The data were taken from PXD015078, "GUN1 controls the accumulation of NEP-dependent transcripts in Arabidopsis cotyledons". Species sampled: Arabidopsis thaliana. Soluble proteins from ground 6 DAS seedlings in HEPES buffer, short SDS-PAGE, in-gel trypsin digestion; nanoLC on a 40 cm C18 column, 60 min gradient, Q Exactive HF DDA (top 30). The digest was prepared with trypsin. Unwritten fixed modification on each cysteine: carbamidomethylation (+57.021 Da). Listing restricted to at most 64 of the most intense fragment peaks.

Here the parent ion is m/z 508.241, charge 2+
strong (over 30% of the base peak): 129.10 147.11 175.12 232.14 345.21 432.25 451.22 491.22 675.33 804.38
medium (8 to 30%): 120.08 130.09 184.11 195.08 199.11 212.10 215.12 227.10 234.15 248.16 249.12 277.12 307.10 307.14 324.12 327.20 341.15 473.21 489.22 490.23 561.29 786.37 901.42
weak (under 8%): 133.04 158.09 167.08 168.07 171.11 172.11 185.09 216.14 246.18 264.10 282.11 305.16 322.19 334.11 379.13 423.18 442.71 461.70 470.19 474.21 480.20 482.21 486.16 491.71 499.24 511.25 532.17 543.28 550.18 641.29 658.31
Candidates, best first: {"NPENESPTK": 0.99}
Modified residues: none
Formula: C41H66N12O18
Theoretical neutral mass: 1014.4618 Da
Cleavages seen: 8 of 8
Ion assignments:
- y1, 147.11
- y2, 248.16
- y3, 345.21
- y4, 432.25
- y5, 561.29
- y6, 675.33
- y7, 804.38
- y8, 901.42
- y8++, 451.22
- b2, 212.10
- b3, 341.15
- y1-H2O, 129.10
- y1-NH3, 130.09
- y3-H2O, 327.20
- y5-H2O, 543.28
- y6-NH3, 658.31
- y7-H2O, 786.37
- y8-NH3++, 442.71
- b2-NH3, 195.08
- b3-NH3, 324.12
- a2, 184.11
- parent-H2O++, 499.24
- SP-H2O internal, 167.08
- PT-CO internal, 171.11
- SP internal, 185.09
- PT internal, 199.11
- PE internal, 227.10
- PENE internal, 470.19